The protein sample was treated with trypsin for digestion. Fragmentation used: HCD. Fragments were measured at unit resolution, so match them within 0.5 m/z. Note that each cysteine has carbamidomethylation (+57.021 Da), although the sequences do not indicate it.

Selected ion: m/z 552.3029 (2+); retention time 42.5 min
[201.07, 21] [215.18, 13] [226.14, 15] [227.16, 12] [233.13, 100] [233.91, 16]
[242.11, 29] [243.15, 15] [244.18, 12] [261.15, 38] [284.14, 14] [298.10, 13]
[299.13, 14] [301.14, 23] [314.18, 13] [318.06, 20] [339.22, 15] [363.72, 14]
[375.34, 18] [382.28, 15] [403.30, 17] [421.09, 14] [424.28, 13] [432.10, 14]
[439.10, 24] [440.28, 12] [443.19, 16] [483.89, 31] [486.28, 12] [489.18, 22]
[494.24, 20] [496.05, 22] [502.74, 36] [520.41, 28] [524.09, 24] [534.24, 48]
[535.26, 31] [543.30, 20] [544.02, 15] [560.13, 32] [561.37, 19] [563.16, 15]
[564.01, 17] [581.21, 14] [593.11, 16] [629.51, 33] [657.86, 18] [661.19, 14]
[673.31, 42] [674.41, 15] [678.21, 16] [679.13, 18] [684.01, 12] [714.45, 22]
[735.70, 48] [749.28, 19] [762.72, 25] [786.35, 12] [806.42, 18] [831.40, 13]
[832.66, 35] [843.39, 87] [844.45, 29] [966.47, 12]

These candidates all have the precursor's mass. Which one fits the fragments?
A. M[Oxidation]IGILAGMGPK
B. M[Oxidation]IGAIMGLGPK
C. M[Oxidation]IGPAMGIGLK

Candidate A: M[Oxidation]IGILAGMGPK.

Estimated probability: 99%
What each peak is:
  233.13 a2
  843.39 y9
  673.31 y7
  261.15 b2
  560.13 y6
  844.45 y9 isotope
  301.14 y3
  489.18 y5
  318.06 b3
  543.30 parent-H2O++
  674.41 y7 isotope
  226.14 y2-H2O
  432.10 y4
  284.14 y3-NH3
  786.35 y8